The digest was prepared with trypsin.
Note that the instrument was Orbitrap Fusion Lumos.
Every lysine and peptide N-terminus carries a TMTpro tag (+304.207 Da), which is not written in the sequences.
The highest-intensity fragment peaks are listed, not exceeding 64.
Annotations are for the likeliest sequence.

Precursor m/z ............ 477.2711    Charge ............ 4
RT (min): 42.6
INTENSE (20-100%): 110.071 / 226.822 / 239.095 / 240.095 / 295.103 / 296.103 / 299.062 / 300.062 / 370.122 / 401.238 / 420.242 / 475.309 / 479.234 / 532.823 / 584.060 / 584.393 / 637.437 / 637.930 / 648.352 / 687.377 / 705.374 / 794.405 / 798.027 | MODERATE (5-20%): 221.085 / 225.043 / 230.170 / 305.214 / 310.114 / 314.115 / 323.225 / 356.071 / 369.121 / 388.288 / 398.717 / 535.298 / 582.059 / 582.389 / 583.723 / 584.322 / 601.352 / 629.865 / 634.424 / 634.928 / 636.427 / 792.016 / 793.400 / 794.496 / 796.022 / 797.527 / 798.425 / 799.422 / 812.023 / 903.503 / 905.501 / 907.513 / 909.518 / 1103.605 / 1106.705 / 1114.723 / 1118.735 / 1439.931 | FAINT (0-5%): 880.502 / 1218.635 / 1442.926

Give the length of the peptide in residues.
Residues: 12.

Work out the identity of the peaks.
y6++ at 475.309, y7++ +D at 532.823, y8++ +H at 601.352, y8+++ at 401.238, y9++ +G at 629.865, y10++ +D at 687.377, b1+ +D at 420.242, b3+ +ID at 648.352, b4+ +G at 705.374, b6++ +HD at 479.234, int DGH at 310.114, H immonium at 110.071, whole tag at 305.214

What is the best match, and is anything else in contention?
DIDGHDAASIKR
Confidence: confident, 99%
Alternatives: nothing close

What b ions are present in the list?
b1, b3, b4 and b6.

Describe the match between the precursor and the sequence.
Using the theoretical m/z of 477.2714, one obtains an error of -0.6 ppm.